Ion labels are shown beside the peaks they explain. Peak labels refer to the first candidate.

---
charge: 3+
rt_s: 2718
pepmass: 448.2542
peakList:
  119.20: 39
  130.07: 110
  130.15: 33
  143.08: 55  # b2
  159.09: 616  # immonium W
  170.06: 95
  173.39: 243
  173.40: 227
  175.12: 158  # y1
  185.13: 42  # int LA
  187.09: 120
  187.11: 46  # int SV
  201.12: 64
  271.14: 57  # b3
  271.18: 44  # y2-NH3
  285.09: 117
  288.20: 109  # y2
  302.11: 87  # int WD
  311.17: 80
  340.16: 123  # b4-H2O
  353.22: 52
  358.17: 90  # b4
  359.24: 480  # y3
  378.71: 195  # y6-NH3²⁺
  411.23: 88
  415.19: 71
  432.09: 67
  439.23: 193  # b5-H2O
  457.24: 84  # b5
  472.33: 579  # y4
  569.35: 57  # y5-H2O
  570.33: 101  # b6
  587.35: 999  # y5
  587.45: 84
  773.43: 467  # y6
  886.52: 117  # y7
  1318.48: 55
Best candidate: AAQSVLWDLALR
Certainty: very strong, 99%
Molecular formula: C61H99N17O17
Precursor error: +0.2 ppm
Backbone bonds with an ion: 10 of 11
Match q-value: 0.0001
Protein: Trigger factor (tig, A0A0D8FY46)
Precursor neutral mass: 1341.741 Da
Order not fixed by the main ion series: none

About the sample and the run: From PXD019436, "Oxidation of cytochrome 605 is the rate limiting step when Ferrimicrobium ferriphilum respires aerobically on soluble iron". Organism(s): Ferrimicrobium acidiphilum DSM 19497. Sample conditions: run type: fraction series; strain: DSM 19497; material: cells; fraction: basic reverse phase fraction 02. Cleavage enzyme: trypsin. Spectra were recorded on Orbitrap Fusion using HCD fragmentation.